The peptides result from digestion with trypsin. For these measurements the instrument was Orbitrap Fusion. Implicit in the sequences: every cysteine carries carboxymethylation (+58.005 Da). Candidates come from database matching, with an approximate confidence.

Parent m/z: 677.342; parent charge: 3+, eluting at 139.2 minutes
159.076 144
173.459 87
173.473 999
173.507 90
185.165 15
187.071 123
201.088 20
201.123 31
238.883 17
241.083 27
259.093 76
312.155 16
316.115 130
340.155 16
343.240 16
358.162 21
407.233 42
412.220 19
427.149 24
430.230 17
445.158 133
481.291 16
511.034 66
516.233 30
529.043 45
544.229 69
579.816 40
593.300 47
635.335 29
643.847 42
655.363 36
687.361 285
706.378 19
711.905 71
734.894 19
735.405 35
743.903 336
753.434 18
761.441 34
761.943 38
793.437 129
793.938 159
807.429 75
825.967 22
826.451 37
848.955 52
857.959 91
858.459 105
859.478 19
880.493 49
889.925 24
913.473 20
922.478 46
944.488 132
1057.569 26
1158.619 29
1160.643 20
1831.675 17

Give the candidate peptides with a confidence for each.
* DAEEVISQTIHTIADM(+15.99)IK 99%

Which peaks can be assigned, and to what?
159.076: a2
187.071: b2
201.088: internal AE
201.123: internal IS
241.083: internal EE-H2O
259.093: internal EE
316.115: b3
358.162: internal EEV
407.233: y3
427.149: b4-H2O
430.230: internal ISQT
445.158: b4
516.233: a5
544.229: b5
579.816: y10^2
593.300: y5
635.335: y11-NH3^2
643.847: y11^2
655.363: y12-CH4SO^2
687.361: y12^2
706.378: y6
711.905: y13-CH4SO^2
734.894: y13-H2O^2
743.903: y13^2
761.441: y14-CH4SO^2
761.943: y14-CH4SO^2 13C
793.437: y14^2
793.938: y14^2 13C
807.429: y7
848.955: y15-H2O^2
857.959: y15^2
858.459: y15^2 13C
880.493: y8-CH4SO
913.473: y16-H2O^2
922.478: y16^2
944.488: y8
1057.569: y9
1158.619: y10

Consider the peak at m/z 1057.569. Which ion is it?
The peak at m/z 1057.569 is y9: the last 9 residues (IHTIADMIK), charge 1+.